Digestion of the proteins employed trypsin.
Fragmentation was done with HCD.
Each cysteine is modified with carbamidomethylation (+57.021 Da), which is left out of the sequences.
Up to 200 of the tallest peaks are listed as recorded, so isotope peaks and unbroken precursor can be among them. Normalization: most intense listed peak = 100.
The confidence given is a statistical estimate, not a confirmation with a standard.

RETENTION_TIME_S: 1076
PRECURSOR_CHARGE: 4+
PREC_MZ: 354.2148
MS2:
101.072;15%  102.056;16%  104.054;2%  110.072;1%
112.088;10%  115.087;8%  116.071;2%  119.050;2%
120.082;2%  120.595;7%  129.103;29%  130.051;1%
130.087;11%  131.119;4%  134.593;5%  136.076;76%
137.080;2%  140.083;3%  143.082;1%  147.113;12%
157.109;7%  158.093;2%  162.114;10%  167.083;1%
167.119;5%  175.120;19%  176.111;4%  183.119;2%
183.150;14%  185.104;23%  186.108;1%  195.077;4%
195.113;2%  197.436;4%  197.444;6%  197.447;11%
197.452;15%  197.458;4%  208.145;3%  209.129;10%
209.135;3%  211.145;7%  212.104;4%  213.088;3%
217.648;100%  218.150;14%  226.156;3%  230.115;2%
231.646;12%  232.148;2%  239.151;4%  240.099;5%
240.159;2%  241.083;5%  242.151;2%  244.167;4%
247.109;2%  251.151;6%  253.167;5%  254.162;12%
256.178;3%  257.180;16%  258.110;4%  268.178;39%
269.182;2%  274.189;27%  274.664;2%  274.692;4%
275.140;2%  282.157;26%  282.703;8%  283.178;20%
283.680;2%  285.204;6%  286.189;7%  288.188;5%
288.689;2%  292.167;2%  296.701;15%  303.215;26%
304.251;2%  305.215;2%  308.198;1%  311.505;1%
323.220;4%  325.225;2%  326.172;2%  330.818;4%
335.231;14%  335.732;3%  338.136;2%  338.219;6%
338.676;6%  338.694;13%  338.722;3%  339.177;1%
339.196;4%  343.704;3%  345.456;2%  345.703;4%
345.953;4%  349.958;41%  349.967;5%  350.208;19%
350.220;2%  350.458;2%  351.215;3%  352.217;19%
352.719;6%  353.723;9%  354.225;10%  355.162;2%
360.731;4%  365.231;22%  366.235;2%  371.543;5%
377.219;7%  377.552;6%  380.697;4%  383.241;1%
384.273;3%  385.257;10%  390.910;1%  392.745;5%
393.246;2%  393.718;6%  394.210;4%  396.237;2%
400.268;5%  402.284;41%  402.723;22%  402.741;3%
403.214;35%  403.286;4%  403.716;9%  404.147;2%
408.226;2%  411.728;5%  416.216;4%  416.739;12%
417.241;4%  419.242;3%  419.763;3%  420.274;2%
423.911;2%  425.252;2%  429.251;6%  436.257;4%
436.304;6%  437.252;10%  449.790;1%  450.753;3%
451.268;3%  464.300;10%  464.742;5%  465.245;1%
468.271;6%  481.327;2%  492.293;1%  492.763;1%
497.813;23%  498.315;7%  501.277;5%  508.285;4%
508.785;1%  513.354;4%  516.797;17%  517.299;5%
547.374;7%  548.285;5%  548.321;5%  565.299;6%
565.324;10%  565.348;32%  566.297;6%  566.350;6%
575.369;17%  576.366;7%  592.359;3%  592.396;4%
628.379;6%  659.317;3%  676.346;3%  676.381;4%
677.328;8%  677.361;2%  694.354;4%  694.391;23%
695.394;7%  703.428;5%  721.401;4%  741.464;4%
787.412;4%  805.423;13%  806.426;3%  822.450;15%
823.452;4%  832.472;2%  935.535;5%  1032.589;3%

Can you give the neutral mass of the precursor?
The calculation (m/z − 1.00728) × 4 returns 1412.830 Da.

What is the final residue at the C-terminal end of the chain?
Lysine, written K.

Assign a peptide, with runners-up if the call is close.
1) KRPPLQEYVRK, probability 99%

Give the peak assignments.
imm(Q) = 101.072 | imm(E) = 102.056 | imm(R-NH3) = 112.088 | y1-H2O = 129.103 | y1-NH3 = 130.087 | b2-NH3²⁺ = 134.593 | imm(Y) = 136.076 | imm(Y) isotope = 137.080 | y1 = 147.113 | internal PP-CO = 167.119 | b3-NH3²⁺ = 183.119 | internal PL-CO = 183.150 | internal PP = 195.113 | internal PL = 211.145 | internal QE-CO = 230.115 | b4-NH3²⁺ = 231.646 | b4-NH3²⁺ isotope = 232.148 | internal QE-H2O = 240.099 | b4²⁺ = 240.159 | internal LQ = 242.151 | internal RP = 254.162 | internal VR = 256.178 | internal QE = 258.110 | b2-NH3 = 268.178 | b2-NH3 isotope = 269.182 | y4-NH3²⁺ = 274.664 | y4²⁺ = 283.178 | y4²⁺ isotope = 283.680 | b2 = 285.204 | y2-NH3 = 286.189 | b5-NH3²⁺ = 288.188 | b5-NH3²⁺ isotope = 288.689 | b5²⁺ = 296.701 | y2 = 303.215 | internal PPL = 308.198 | y5-H2O²⁺ = 338.694 | y5-H2O²⁺ isotope = 339.196 | precursor-NH3⁴⁺ = 349.958 | precursor-NH3⁴⁺ isotope = 350.208 | precursor-NH3⁴⁺ 2nd isotope = 350.458 | internal RPP = 351.215 | b6-NH3²⁺ = 352.217 | b6-NH3²⁺ isotope = 352.719 | b6²⁺ = 360.731 | b3-NH3 = 365.231 | b3-NH3 isotope = 366.235 | y9³⁺ = 377.219 | y9³⁺ isotope = 377.552 | y3-H2O = 384.273 | y3-NH3 = 385.257 | y3 = 402.284 | y6-H2O²⁺ = 402.723 | y6-NH3²⁺ = 403.214 | y6-NH3²⁺ isotope = 403.716 | y6²⁺ = 411.728 | b7-NH3²⁺ = 416.739 | b7-NH3²⁺ isotope = 417.241 | internal YVR = 419.242 | b7²⁺ = 425.252 | y10³⁺ = 429.251 | internal PPLQ = 436.257 | internal RPPL = 464.300 | y7²⁺ = 468.271 | y8-NH3²⁺ = 508.285 | y8-NH3²⁺ isotope = 508.785 | y8²⁺ = 516.797 | y8²⁺ isotope = 517.299 | internal EYVR = 548.285 | y4-NH3 = 548.321 | internal PPLQE = 565.299 | y9²⁺ = 565.324 | y4 = 565.348 | y4 isotope = 566.350 | b5-NH3 = 575.369 | b5 = 592.396 | y5-H2O = 676.381 | y5-NH3 = 677.361 | y5 = 694.391 | y5 isotope = 695.394 | b6-NH3 = 703.428 | y6-NH3 = 805.423 | y6-NH3 isotope = 806.426 | y6 = 822.450 | y6 isotope = 823.452 | b7-NH3 = 832.472 | y7 = 935.535 | y8 = 1032.589

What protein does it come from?
Regulator of nonsense transcripts 2 (UPF2, Q9HAU5), residues 767 to 777.

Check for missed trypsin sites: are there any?
The count is 2, after K1 and R10.

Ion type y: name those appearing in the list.
y1, y2, y3, y4, y5, y6, y7, y8, y9 and y10.